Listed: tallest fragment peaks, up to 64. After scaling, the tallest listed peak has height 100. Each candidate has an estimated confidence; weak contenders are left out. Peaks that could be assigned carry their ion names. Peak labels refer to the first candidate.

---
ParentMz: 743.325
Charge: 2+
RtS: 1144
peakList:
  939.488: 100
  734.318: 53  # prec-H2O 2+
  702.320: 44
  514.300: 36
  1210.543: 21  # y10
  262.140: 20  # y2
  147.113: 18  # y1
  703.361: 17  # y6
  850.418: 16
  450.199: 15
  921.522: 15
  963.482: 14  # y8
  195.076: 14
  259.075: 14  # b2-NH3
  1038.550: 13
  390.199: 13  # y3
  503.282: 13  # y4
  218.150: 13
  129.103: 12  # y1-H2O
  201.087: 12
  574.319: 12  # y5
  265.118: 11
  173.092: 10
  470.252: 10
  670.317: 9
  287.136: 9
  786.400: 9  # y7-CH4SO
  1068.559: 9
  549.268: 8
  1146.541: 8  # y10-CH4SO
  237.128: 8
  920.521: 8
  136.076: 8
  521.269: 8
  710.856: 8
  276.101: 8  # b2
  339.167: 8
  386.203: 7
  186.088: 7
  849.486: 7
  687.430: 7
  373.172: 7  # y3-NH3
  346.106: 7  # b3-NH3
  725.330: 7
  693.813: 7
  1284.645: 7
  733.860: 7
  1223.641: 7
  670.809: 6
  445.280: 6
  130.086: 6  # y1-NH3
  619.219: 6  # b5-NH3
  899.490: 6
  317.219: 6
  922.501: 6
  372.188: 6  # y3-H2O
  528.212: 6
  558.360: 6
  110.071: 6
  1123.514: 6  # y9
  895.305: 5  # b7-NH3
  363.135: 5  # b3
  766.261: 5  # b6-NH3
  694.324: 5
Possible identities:
- QM[Oxidation]SC[Carbamidomethyl]LM[Oxidation]EALQDK [almost certain, 99%]
Calculated monoisotopic mass: 1484.6309 Da
Intensity explained: 36%
Bonds covered: 9 of 11
Likely co-fragmented peptide: AESEM[Oxidation]AYQLQVAK (2+), giving b2 (201.087), y2 (218.150), y3 (317.219), y4 (445.280), y5 (558.360), y7 (849.486), y8 (920.521)

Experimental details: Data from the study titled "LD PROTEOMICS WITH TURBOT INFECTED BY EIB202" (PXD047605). The sample was taken from Scophthalmus maximus. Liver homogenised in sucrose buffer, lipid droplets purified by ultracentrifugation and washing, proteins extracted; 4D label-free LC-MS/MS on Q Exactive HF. Sample details: material: liver lipid droplets; time: 48 hours post-injection; treatment: PBS injection (control). The protein sample was treated with trypsin for digestion. Run on Q Exactive HF, fragmented with HCD.